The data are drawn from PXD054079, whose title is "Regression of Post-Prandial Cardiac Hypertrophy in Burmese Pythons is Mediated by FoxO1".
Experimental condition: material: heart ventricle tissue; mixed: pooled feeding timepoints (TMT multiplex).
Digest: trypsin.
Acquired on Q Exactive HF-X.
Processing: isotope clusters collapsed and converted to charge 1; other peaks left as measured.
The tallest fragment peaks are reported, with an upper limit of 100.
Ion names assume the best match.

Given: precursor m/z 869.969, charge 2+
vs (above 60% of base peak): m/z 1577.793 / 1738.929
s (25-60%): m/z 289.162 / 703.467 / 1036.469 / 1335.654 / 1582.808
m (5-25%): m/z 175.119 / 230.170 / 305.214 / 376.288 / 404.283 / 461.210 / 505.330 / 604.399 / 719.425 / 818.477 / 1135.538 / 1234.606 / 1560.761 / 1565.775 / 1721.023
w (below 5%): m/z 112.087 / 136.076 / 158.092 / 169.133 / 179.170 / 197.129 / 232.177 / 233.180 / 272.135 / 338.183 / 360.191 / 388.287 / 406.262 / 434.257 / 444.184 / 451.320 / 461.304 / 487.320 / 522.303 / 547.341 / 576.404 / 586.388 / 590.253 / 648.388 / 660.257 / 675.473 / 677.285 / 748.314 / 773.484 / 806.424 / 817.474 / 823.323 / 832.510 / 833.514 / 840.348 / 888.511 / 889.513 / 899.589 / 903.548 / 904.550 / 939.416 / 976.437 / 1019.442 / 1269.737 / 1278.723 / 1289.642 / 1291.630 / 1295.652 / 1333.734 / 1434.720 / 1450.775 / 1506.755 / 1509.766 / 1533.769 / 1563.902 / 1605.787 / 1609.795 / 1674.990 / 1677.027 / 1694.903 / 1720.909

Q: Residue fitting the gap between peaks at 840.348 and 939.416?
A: The observed gap, 99.068, agrees with the residue mass of valine (V), 99.068.

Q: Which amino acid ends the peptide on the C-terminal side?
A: Arginine, i.e. R.

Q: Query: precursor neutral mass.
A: Subtract 1.00728 from the m/z and multiply the result by 2: 1737.923 Da.

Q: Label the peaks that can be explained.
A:
112.087: imm R-NH3
136.076: imm Y
158.092: y1-NH3
169.133: internal-VP-CO
175.119: y1
197.129: internal-VP
272.135: y3-NH3
289.162: y3
305.214: tag ion
360.191: internal-PVY
376.288: a1
404.283: b1
444.184: y5-NH3
461.210: y5
487.320: b2-H2O
505.330: b2
576.404: a3
586.388: b3-H2O
590.253: y6
604.399: b3
660.257: y7-NH3
675.473: a4
677.285: y7
703.467: b4
823.323: y8-NH3
840.348: y8
899.589: b6
939.416: y9
1019.442: y10-NH3
1036.469: y10
1135.538: y11
1234.606: y12
1278.723: b9
1335.654: y13
1450.775: b11
1738.929: parent

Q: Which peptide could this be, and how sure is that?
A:
  [TMTpro]-VTVVPVYSEGDGGR - 0.99